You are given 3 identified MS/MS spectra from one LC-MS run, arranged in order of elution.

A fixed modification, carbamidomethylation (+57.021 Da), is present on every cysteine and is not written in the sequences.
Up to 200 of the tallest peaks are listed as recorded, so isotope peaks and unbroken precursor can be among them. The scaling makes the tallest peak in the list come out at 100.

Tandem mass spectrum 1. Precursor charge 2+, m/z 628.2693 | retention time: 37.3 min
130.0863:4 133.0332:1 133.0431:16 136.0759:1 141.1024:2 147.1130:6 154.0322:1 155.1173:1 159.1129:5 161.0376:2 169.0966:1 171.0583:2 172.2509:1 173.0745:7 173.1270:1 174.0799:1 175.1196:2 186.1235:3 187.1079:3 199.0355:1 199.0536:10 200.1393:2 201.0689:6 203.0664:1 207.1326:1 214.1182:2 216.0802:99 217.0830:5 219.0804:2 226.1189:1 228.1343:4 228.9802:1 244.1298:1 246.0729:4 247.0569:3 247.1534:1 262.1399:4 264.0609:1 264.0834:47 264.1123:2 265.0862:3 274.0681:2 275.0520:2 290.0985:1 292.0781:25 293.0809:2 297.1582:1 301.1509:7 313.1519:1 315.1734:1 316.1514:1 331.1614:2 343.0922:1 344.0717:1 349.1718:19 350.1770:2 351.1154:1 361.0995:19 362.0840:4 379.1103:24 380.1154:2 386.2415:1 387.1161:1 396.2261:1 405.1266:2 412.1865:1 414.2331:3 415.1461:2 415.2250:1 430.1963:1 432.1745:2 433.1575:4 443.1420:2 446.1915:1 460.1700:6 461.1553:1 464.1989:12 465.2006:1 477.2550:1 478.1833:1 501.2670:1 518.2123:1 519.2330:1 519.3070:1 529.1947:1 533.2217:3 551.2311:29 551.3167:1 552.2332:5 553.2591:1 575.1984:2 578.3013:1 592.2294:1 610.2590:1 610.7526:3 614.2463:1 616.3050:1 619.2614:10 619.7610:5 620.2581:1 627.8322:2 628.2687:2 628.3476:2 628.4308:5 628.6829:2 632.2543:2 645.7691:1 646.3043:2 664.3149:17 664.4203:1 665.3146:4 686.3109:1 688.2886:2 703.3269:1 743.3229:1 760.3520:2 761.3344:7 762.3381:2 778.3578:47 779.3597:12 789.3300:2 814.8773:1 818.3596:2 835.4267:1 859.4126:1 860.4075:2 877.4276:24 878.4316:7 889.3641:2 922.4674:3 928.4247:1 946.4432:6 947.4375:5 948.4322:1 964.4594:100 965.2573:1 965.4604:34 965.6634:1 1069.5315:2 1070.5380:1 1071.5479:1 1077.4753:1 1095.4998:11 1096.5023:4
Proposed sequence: CMSVNLSDSDK
Reliability: 0.99
Lower-ranked matches: -
Mods: only the fixed ones; Formula: C48H82N14O21S2; Mass error: +1.6 ppm; Bonds covered: 10 of 10; Protein match: Gremlin-2 (Grem2, O88273); Observed mass: 1254.524 Da
Peaks accounted for: y1 +K = 147.1130, y2 +D = 262.1399, y3 +S = 349.1718, y4 +D = 464.1989, y5 +S = 551.2311, y6 +L = 664.3149, y7 +N = 778.3578, y8 +V = 877.4276, y9 +S = 964.4594, y10 +M = 1095.4998, b2 +CM = 292.0781, b3 +S = 379.1103, b4 +V = 478.1833, y1-NH3 = 130.0863, y2-H2O = 244.1298, y3-H2O = 331.1614, y4-H2O = 446.1915, y5-H2O = 533.2217, y6-H2O = 646.3043, y7-H2O = 760.3520, y7-NH3 = 761.3344, y8-H2O = 859.4126, y8-NH3 = 860.4075, y9-H2O = 946.4432, b2-H2O = 274.0681, b3-H2O = 361.0995, b4-H2O = 460.1700, b5-NH3 = 575.1984, a1 = 133.0431, a2 = 264.0834, a3 = 351.1154, p-H2O^2 = 619.2614, p^2 = 628.2687, internal SV-CO = 159.1129, internal SV-H2O = 169.0966, internal VN-CO = 186.1235, internal SV = 187.1079, internal NL-CO = 200.1393, internal MS-H2O = 201.0689, internal SD = 203.0664, internal VN = 214.1182, internal MS = 219.0804, internal NL = 228.1343, internal SDS = 290.0985, internal SVN = 301.1509, internal LSD = 316.1514, internal SDSD = 405.1266, internal SVNL = 414.2331, internal NLSD = 430.1963, a2 isotope = 265.0862, b2 isotope = 293.0809, y3 isotope = 350.1770, b3 isotope = 380.1154, y4 isotope = 465.2006, y5 isotope = 552.2332, p-H2O^2 isotope = 619.7610, p-H2O^2 2nd isotope = 620.2581, y6 isotope = 665.3146, y7-NH3 isotope = 762.3381, y7 isotope = 779.3597, y8 isotope = 878.4316, y9 isotope = 965.4604, y10 isotope = 1096.5023

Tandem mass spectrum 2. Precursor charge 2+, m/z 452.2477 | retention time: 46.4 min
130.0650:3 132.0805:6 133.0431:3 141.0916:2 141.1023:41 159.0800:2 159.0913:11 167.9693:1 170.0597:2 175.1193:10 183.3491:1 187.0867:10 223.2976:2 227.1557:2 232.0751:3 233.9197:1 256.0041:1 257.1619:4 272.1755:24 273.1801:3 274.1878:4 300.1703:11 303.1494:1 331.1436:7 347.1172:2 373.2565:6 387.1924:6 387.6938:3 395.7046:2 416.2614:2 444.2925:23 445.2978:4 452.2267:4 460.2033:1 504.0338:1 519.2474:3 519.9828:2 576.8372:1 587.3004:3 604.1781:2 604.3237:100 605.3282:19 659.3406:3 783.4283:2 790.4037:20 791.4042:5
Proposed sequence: LWCAVVR
Reliability: 0.99
Lower-ranked matches: -
Mods: only the fixed ones; Formula: C41H66N12O9S; Mass error: +1.3 ppm; Bonds covered: 6 of 6; Protein match: A disintegrin and metalloproteinase with thrombospondin motifs 5 (Adamts5, Q9R001); Observed mass: 902.481 Da
Peaks accounted for: y1 +R = 175.1193, y2 +V = 274.1878, y3 +V = 373.2565, y4 +A = 444.2925, y5 +C = 604.3237, y6 +W = 790.4037, y6^2 = 395.7046, b2 +LW = 300.1703, b3 +C = 460.2033, y2-NH3 = 257.1619, y5-NH3 = 587.3004, y6-NH3^2 = 387.1924, a2 = 272.1755, internal CA = 232.0751, internal CAV = 331.1436, internal WC = 347.1172, imm C(cam) = 133.0431, imm W = 159.0913, a2 isotope = 273.1801, y6-NH3^2 isotope = 387.6938, y4 isotope = 445.2978, y5 isotope = 605.3282, y6 isotope = 791.4042

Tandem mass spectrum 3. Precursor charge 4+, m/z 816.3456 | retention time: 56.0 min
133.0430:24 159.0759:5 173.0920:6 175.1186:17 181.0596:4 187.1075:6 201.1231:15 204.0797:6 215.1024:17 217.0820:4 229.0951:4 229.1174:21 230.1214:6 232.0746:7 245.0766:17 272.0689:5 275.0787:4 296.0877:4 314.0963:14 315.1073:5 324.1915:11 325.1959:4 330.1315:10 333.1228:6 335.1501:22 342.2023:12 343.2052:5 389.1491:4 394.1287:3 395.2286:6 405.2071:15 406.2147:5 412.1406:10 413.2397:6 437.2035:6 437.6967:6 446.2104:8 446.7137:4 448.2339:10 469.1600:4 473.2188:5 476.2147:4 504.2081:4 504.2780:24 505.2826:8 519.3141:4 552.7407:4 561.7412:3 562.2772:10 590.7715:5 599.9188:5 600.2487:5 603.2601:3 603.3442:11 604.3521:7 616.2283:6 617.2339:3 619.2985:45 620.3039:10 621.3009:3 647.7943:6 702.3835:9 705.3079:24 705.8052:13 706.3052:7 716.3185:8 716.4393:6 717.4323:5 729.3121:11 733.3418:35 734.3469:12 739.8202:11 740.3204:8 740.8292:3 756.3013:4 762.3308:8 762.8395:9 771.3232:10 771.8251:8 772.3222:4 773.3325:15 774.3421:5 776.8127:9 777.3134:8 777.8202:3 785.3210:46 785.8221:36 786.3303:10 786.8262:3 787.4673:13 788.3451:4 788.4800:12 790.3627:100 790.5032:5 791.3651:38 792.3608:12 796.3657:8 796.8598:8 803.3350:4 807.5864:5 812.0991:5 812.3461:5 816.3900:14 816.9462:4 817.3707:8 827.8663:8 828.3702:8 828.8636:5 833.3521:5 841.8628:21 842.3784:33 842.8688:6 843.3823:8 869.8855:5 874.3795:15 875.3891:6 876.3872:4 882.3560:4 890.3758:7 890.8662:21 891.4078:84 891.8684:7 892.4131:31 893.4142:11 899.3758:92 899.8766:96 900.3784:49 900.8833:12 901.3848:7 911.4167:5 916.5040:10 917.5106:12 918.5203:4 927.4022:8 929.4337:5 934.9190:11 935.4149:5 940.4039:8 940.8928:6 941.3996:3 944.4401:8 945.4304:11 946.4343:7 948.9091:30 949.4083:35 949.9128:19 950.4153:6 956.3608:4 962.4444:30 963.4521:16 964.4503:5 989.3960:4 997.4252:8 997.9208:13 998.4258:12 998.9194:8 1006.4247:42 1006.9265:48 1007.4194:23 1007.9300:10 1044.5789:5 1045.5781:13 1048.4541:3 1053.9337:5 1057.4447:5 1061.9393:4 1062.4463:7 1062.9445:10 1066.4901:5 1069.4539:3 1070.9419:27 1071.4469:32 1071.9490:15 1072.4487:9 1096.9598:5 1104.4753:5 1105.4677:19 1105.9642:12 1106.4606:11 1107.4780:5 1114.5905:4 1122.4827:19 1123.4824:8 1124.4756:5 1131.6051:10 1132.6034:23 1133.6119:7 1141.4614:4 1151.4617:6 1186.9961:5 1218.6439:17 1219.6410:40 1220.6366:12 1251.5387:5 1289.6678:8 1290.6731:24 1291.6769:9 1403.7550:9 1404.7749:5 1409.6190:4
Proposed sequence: CNHGFILSHNNDCIDVDECATGNGNLCR
Reliability: 0.99
Lower-ranked matches: -
Mods: only the fixed ones; Formula: C129H200N44O48S4; Mass error: +2.7 ppm; Bonds covered: 25 of 27; Protein match: Fibrillin-1 (Fbn1, Q61554); Observed mass: 3261.353 Da
Peaks accounted for: y1 +R = 175.1186, y2 +C = 335.1501, y3 +L = 448.2339, y4 +N = 562.2772, y5 +G = 619.2985, y6 +N = 733.3418, y7 +G = 790.3627, y8 +T = 891.4078, y8^2 = 446.2104, y9 +A = 962.4444, y10 +C = 1122.4827, y10^2 = 561.7412, b2 +CN = 275.0787, b3 +H = 412.1406, b4 +G = 469.1600, b5 +F = 616.2283, b6 +I = 729.3121, b8 +LS = 929.4337, b9 +H = 1066.4901, b10^2 +N = 590.7715, b11^2 +N = 647.7943, b12 +D = 1409.6190, b12^2 = 705.3079, b13^2 +C = 785.3210, b14^2 +I = 841.8628, b15^2 +D = 899.3758, b15^3 = 599.9188, b16^2 +V = 948.9091, b17^2 +D = 1006.4247, b18^2 +E = 1070.9419, y6-NH3 = 716.3185, y7-NH3 = 773.3325, y8-NH3 = 874.3795, y8-H2O^2 = 437.2035, y8-NH3^2 = 437.6967, y9-H2O = 944.4401, y9-NH3 = 945.4304, y9-NH3^2 = 473.2188, y10-H2O = 1104.4753, y10-H2O^2 = 552.7407, b3-H2O = 394.1287, b8-H2O = 911.4167, b13-NH3^2 = 776.8127, b14-NH3^2 = 833.3521, b15-H2O^2 = 890.3758, b15-NH3^2 = 890.8662, b16-NH3^2 = 940.4039, b17-H2O^2 = 997.4252, b17-NH3^2 = 997.9208, b18-H2O^2 = 1061.9393, a1 = 133.0430, internal TG = 159.0759, internal AT = 173.0920, internal DV-CO = 187.1075, internal LS = 201.1231, internal CA-CO = 204.0797, internal DV = 215.1024, internal DE-CO = 217.0820, internal NN = 229.0951, internal CA = 232.0746, internal DE = 245.0766, internal DVD = 330.1315, internal CAT = 333.1228, internal DCI = 389.1491, y8^2 isotope = 446.7137, b15^3 isotope = 600.2487, b5 isotope = 617.2339, y5 isotope = 620.3039, b12^2 isotope = 705.8052, b12^2 2nd isotope = 706.3052, y6 isotope = 734.3469, y7-NH3 isotope = 774.3421, b13-NH3^2 isotope = 777.3134, b13-NH3^2 2nd isotope = 777.8202, b13^2 isotope = 785.8221, b13^2 2nd isotope = 786.3303, b13^2 3rd isotope = 786.8262, y7 isotope = 791.3651, y8-NH3 isotope = 875.3891, y8-NH3 2nd isotope = 876.3872, y8 isotope = 892.4131, y8 2nd isotope = 893.4142, b15^2 isotope = 899.8766, b15^2 2nd isotope = 900.3784, b15^2 3rd isotope = 900.8833, y9-NH3 isotope = 946.4343, b16^2 isotope = 949.4083, b16^2 2nd isotope = 949.9128, b16^2 3rd isotope = 950.4153, y9 isotope = 963.4521, y9 2nd isotope = 964.4503, b17-NH3^2 isotope = 998.4258, b17-NH3^2 2nd isotope = 998.9194, b17^2 isotope = 1006.9265, b17^2 2nd isotope = 1007.4194, b17^2 3rd isotope = 1007.9300, b18-H2O^2 isotope = 1062.4463, b18-H2O^2 2nd isotope = 1062.9445, b18^2 isotope = 1071.4469, b18^2 2nd isotope = 1071.9490, b18^2 3rd isotope = 1072.4487, y10 isotope = 1123.4824
Likely co-fragmented peptide: EVLASSQEALVVTER/2 at m/z 815.94, with b2 = 229.1174, b3 = 342.2023, y3 = 405.2071, b4 = 413.2397, y4 = 504.2780, y5 = 603.3442, y7 = 787.4673, y10 = 1131.6051, y12 = 1289.6678

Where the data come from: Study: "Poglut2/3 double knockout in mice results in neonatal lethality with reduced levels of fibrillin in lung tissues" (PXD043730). Material from Mus musculus was analysed. Digestion enzyme: trypsin. Fragmentation was carried out by HCD, with Q Exactive as the instrument.